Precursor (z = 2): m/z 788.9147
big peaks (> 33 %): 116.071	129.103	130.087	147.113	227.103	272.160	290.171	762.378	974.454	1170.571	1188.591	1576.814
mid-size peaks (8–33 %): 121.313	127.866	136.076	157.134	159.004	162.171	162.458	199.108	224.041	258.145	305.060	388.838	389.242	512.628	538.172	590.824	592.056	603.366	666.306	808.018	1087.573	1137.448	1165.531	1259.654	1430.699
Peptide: AYRLEEPDLTVE(me)K
Chance of being right: 0.40
Neutral mass: 1575.815 Da
Fragment annotation: y1 147.11, y2 290.17, y3 389.24, y5 603.37, b6 762.38, b8 974.45, b10 1188.59, b12 1430.70, y1-H2O 129.10, y1-NH3 130.09, y2-H2O 272.16, b10-H2O 1170.57, p 1576.81, EP-CO internal 199.11, EP internal 227.10, immonium Y 136.08

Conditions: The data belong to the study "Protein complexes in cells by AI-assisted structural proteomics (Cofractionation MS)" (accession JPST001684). This sample is of Bacillus subtilis subsp. subtilis str. 168 origin. Sample details: strain: 168. Peptides were generated by digestion with trypsin. Measurements were performed with Q Exactive as the instrument.